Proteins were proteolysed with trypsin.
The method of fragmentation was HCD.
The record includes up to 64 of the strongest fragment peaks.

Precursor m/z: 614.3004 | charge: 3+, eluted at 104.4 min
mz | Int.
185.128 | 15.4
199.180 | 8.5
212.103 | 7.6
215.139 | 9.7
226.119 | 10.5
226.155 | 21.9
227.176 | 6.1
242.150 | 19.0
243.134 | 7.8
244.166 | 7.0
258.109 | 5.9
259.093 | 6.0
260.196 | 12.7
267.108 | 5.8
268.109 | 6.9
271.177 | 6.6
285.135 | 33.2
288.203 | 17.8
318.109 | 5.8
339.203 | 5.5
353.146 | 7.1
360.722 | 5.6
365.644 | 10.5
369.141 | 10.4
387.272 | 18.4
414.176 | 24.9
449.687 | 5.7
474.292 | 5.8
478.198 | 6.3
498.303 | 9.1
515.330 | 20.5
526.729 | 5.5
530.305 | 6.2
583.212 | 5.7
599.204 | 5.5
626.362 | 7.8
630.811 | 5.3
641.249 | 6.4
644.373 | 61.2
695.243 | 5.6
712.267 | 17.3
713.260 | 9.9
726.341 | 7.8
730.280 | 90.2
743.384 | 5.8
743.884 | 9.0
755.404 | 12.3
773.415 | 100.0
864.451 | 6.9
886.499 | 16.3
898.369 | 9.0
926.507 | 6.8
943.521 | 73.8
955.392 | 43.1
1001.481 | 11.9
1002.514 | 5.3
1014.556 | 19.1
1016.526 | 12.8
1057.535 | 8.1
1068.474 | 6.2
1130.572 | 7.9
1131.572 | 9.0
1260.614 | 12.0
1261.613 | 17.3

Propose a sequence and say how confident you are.
1. FHESNDPAGLEEQVLR (confidence 0.99)

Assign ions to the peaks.
y6 = 773.415; b6 = 730.280; y8 = 943.521; y5 = 644.373; b9 = 955.392; b2 = 285.135; b3 = 414.176; y4 = 515.330; y9 = 1014.556; internal AGL = 242.150; y3 = 387.272; y2 = 288.203; b6-H2O = 712.267; y7 = 886.499; y6-H2O = 755.404; internal PAG = 226.119; b6^2 = 365.644; b6-NH3 = 713.260; internal LE-CO = 215.139; y4-NH3 = 498.303; b8 = 898.369; y5-H2O = 626.362; internal LE = 243.134; y2-NH3 = 271.177; b9^2 = 478.198; b10 = 1068.474; internal EE = 259.093; internal EQ = 258.109; internal HE = 267.108; b8^2 = 449.687; internal PAGL = 339.203

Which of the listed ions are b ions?
b2, b3, b6, b8, b9 and b10.